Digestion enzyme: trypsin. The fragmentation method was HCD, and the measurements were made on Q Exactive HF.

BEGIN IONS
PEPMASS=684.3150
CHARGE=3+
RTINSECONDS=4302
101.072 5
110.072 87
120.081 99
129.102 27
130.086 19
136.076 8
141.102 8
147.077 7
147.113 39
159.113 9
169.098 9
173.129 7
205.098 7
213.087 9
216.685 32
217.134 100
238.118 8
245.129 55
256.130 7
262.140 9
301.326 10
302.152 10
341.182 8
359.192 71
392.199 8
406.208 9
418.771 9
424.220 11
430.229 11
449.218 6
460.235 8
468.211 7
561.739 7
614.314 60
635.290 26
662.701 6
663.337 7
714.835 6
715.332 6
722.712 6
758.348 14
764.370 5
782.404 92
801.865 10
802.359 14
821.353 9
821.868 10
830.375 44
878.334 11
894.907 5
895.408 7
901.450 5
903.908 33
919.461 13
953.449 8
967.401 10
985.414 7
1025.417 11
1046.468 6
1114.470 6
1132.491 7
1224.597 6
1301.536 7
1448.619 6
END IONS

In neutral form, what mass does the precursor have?
With 1.00728 as the proton mass, (m/z − 1.00728) × 3 = 2049.923 Da.

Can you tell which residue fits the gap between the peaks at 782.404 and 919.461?
The gap amounts to 137.057; the matching residue is histidine (H) at residue mass 137.059.

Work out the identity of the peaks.
mz,ion
110.072,imm H
120.081,imm F
129.102,y1-H2O
130.086,y1-NH3
141.102,int. PA-CO
147.113,y1
169.098,int. PA
205.098,int. FG
213.087,int. PD
217.134,a2
238.118,int. APS-H2O
245.129,b2
256.130,int. APS
262.140,y2
302.152,int. PFG
341.182,y3-H2O
359.192,y3
392.199,b3
424.220,int. PAPSA
430.229,y4
449.218,b4
460.235,y9++
468.211,int. PSAPD
614.314,y6
635.290,y19+++
714.835,y14++
715.332,y14++ 13C
758.348,y15++
782.404,y8
801.865,y16++
802.359,b16-H2O++
821.868,y17-NH3++
830.375,y17++
894.907,y18-H2O++
895.408,b18++
901.450,y9-H2O
903.908,y18++
919.461,y9
967.401,b10-H2O
985.414,b10
1114.470,b11-H2O
1224.597,y12

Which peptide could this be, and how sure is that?
FPFGSSCTGTFHPAPSAPDK 0.99